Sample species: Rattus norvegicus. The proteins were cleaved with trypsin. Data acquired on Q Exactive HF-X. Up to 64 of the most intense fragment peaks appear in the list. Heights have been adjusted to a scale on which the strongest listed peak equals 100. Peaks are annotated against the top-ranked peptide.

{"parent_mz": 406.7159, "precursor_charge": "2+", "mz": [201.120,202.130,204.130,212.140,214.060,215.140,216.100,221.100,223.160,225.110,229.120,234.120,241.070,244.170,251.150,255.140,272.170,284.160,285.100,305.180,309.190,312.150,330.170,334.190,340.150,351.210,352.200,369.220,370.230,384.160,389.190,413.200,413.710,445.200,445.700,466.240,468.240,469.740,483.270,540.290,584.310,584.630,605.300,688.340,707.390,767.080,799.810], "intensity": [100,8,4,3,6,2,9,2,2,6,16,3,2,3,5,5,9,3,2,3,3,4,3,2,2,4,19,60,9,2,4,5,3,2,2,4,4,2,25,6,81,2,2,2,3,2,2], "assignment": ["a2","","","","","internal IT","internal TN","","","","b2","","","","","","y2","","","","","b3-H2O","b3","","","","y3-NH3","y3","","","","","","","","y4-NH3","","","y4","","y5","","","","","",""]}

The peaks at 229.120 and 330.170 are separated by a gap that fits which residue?
The gap equals 101.050 and corresponds to threonine (T), which has a residue mass of 101.048.

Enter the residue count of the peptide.
7 residues long.

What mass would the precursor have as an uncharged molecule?
811.417 Da, from (m/z − 1.00728) × 2.

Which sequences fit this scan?
DITNPPR
Confidence: 90%
Alternative assignments: nothing close